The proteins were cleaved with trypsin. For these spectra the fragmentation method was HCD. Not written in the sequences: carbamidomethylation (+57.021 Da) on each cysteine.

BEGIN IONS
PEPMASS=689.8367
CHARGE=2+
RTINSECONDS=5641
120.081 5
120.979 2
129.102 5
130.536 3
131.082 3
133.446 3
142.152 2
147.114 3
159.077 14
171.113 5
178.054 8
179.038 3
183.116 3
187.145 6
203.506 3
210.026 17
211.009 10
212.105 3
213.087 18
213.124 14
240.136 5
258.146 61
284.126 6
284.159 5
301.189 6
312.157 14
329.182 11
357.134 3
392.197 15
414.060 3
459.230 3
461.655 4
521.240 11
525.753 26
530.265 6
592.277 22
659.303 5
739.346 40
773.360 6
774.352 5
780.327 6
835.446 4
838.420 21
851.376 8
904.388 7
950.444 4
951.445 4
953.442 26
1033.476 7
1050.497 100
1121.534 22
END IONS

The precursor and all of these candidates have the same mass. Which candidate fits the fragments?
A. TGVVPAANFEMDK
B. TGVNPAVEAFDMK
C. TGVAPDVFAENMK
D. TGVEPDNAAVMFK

C, TGVAPDVFAENMK. Number of matched b and y ions: 4 for A, 4 for B, 13 for C and 4 for D.

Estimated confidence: confident, 99%
Explained peaks: 147.114 y1 +K, 392.197 y3 +NM, 521.240 y4 +E, 592.277 y5 +A, 739.346 y6 +F, 838.420 y7 +V, 953.442 y8 +D, 1050.497 y9 +P, 525.753 y9++, 1121.534 y10 +A, 159.077 b2 +TG, 258.146 b3 +V, 329.182 b4 +A, 129.102 y1-H2O, 1033.476 y9-NH3, 240.136 b3-H2O, 131.082 a2, 301.189 a4, 171.113 VA internal, 213.087 PD internal, 284.126 APD internal, 312.157 PDV internal, 530.265 PDVFA internal, 659.303 PDVFAE internal, 120.081 imm. F